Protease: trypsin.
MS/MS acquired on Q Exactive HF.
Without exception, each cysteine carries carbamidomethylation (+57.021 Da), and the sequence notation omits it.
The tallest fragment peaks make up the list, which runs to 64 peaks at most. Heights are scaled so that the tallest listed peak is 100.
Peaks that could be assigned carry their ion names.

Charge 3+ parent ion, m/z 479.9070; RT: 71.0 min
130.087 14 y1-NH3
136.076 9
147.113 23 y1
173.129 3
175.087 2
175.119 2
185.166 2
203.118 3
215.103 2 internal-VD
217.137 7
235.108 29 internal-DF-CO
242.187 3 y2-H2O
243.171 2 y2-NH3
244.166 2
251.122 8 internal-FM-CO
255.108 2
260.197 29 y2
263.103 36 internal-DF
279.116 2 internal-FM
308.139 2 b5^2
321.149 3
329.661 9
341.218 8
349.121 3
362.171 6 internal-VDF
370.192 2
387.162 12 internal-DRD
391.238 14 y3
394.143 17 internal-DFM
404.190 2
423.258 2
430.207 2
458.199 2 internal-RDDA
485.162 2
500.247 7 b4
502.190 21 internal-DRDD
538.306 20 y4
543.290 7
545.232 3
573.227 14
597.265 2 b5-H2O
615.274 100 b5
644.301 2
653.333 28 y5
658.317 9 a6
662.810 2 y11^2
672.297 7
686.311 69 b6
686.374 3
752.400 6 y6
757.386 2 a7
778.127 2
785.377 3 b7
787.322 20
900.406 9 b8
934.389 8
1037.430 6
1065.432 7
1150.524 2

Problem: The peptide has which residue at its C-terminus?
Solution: Lysine, i.e. K.

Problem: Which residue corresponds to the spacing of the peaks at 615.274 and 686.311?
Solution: The gap is 71.037, which matches alanine (A), residue mass 71.037.

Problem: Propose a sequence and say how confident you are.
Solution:
* IDRDDAVDFMLK | 0.99

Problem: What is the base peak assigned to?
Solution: The peak at m/z 615.274 belongs to b5, i.e. the first 5 residues (IDRDD), charge 1+.

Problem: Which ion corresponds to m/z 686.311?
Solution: m/z 686.311 is labelled b6, which refers to the first 6 residues (IDRDDA), charge 1+.

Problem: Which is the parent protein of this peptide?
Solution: NADP-dependent oxidoreductase domain-containing protein (KK1_040488, A0A151R6Z2), residues 75 to 86.

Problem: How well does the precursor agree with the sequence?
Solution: theoretical_mz=479.9063; error=+1.5 ppm.